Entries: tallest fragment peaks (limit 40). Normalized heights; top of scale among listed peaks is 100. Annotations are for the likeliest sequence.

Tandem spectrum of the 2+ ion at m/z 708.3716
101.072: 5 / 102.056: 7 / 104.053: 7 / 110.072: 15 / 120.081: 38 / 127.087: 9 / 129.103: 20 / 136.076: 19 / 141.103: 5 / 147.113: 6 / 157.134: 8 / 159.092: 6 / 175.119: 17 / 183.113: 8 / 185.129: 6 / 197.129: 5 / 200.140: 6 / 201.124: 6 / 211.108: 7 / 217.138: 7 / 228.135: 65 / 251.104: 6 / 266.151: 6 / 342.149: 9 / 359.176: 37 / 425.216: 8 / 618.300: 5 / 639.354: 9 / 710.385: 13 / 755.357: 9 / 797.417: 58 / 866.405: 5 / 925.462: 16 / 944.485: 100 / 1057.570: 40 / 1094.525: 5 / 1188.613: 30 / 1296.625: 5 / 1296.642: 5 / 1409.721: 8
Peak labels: {"175.119": "y1", "425.216": "y3", "639.354": "y5", "710.385": "y6", "797.417": "y7", "944.485": "y8", "1057.570": "y9", "1188.613": "y10", "228.135": "b2", "359.176": "b3", "211.108": "b2-NH3", "342.149": "b3-NH3", "200.140": "a2", "183.113": "int(LS-H2O)", "201.124": "int(LS)", "251.104": "int(SY)", "104.053": "M immonium", "120.081": "F immonium", "136.076": "Y immonium"}
Sequences that fit:
1. LNMLFSATLSYR	99%
Elemental formula: C64H102N16O18S
Monoisotopic mass: 1414.7279 Da
Bond coverage: 8 of 11
Source protein: ATP-dependent RNA helicase RhlB (rhlB, A0AB37VP67)
Position in protein: 193-204
Organism: Enterobacter cloacae
Precursor neutral mass: 1414.729 Da
Order taken from the database: L1-N2, T8-L9, S10-Y11

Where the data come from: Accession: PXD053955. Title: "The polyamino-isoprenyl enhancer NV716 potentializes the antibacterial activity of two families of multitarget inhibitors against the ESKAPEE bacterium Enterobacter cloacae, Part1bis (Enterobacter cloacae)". The sample was sourced from Enterobacter cloacae. The sample: strain: ATCC 23355; material: cell lysate; extract: streptavidin enrichment of click-labelled proteins. Proteins were cut into peptides with trypsin. Instrument: Q Exactive Plus. Where isotope peaks gave a fragment's charge, it was converted to its singly charged m/z.